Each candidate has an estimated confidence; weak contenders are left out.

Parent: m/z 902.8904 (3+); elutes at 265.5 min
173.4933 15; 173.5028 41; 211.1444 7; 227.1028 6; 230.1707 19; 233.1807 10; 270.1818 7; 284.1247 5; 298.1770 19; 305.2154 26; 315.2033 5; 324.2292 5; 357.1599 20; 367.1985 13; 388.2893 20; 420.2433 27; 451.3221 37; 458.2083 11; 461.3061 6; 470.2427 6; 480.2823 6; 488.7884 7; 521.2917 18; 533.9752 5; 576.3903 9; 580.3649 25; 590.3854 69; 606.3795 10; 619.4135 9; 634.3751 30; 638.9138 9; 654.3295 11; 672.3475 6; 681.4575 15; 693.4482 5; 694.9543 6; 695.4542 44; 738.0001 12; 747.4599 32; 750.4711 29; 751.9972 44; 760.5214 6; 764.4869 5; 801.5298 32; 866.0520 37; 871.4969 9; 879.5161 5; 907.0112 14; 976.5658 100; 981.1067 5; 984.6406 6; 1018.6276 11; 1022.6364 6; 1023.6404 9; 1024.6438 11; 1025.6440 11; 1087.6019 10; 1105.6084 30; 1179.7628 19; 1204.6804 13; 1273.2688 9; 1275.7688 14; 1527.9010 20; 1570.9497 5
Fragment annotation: {"451.3221": "y1", "580.3649": "y2", "693.4482": "y3", "750.4711": "y4", "879.5161": "y5", "976.5658": "y6", "488.7884": "y6 2+", "1105.6084": "y7", "1204.6804": "y8", "1527.9010": "y11", "420.2433": "b1", "521.2917": "b2", "634.3751": "b3", "747.4599": "b4", "1179.7628": "b5", "590.3854": "b5 2+", "638.9138": "b6 2+", "695.4542": "b7 2+", "751.9972": "b8 2+", "801.5298": "b9 2+", "866.0520": "b10 2+", "1087.6019": "y7-H2O", "606.3795": "a3", "211.1444": "internal PL", "227.1028": "internal EP", "284.1247": "internal PEG", "324.2292": "internal PLL", "305.2154": "intact tag"}
Match: (tmtpro)-DTIIK(tmtpro)PLLVEPEGLEK(tmtpro)
Confidence: secure, 99%
Elemental formula: C106[13C]21H215N21[15N]6O35
Monoisotopic mass: 2705.6401 Da
Precursor error: +3.4 ppm
Intensity explained: 64%
Cleavages seen: 15 of 15
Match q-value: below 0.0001
Protein's organism: Bos taurus

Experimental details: This one is from Mus musculus. Protease: trypsin. Acquisition details: instrument Orbitrap Fusion, fragmentation HCD.